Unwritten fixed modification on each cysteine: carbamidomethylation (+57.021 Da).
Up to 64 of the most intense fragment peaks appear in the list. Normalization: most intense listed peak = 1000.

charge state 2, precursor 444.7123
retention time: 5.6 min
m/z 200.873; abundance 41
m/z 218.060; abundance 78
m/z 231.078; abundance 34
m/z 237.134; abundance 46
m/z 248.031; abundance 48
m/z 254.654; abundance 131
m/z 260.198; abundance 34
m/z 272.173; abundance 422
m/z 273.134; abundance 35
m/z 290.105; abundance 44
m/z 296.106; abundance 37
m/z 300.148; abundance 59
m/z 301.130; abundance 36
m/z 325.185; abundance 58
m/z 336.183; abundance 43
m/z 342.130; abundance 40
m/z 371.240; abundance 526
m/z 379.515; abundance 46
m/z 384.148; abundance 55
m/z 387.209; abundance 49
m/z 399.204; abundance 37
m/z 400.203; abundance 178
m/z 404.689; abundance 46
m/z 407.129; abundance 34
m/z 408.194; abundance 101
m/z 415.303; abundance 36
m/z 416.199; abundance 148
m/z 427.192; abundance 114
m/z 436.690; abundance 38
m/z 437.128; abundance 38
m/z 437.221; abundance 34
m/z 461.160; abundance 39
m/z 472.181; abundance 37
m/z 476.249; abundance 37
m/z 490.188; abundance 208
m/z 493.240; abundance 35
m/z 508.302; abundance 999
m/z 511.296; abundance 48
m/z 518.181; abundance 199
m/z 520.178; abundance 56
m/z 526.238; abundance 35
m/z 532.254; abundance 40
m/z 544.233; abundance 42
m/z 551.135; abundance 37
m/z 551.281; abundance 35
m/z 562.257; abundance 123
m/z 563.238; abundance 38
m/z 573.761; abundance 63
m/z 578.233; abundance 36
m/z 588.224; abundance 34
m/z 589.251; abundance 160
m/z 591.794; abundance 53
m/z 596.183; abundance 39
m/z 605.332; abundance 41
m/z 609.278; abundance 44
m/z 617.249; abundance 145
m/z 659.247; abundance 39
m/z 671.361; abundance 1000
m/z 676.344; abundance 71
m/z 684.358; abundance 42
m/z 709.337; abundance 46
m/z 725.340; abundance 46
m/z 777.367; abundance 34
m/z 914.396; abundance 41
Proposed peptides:
- GCYHVPR | 98%
Elemental formula: C38H57N13O10S | Monoisotopic mass: 887.4072 Da | Precursor error: +3.2 ppm | Bond coverage: 5 of 6 | Precursor neutral mass: 887.410 Da | Order not fixed by the main ion series: P6-R7
Peak identities:
* 218.060 = b2
* 237.134 = int. HV
* 254.654 = y4^2+
* 272.173 = y2
* 273.134 = int. YH-28
* 301.130 = int. YH
* 336.183 = y5^2+
* 371.240 = y3
* 416.199 = y6^2+
* 461.160 = int. CYH
* 490.188 = a4
* 508.302 = y4
* 518.181 = b4
* 589.251 = a5
* 617.249 = b5
* 671.361 = y5

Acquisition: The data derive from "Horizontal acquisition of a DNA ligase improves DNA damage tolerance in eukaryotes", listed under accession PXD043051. The sample derives from Adineta vaga. Protein cleavage by trypsin. Spectra were acquired on timsTOF Pro.